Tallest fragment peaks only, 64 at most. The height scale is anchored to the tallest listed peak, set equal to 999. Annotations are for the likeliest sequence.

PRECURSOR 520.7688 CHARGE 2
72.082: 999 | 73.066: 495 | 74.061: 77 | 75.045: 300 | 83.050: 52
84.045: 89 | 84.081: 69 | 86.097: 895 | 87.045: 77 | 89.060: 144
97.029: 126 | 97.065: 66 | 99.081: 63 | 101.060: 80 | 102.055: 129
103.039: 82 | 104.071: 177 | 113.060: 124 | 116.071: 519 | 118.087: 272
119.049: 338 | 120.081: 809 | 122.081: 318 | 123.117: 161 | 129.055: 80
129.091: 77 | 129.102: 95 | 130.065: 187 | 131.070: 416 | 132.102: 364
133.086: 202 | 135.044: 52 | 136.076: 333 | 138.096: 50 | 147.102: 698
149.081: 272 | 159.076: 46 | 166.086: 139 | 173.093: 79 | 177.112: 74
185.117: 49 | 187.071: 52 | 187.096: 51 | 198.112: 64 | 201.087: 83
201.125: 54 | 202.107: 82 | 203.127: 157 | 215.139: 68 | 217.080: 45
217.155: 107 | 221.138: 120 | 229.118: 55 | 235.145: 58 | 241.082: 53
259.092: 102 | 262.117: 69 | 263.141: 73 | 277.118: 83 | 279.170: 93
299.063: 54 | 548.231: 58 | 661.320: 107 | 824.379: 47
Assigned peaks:
* 72.082 = V immonium
* 84.045 = E-H2O immonium
* 86.097 = L/I immonium
* 102.055 = E immonium
* 118.087 = y1
* 120.081 = F immonium
* 136.076 = Y immonium
* 173.093 = a2
* 201.087 = b2
* 217.155 = y2
* 548.231 = b5
* 661.320 = b6
* 824.379 = b7
Sequence: AEEFALYVV (prob. 95%)
Modifications: none | Share of listed intensity explained: 35% | Cleavages seen: 5 of 8 | From protein: Ras association domain-containing protein 2 (RASSF2, P50749) | Location: 218-226 | Neutral mass: 1039.523 Da

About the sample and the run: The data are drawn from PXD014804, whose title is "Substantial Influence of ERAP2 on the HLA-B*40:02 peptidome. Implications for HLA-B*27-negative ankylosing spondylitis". Organism(s): Homo sapiens. Sample conditions: strain: HMy2.C1R transfected with HLA-B*40:02; material: B lymphoblastoid cells; extract: HLA class I-bound peptides (W6/32 immunoaffinity, acid elution). Sample preparation did not include digestion with a protease. Peptides were fragmented with HCD and the spectra were recorded on Q Exactive.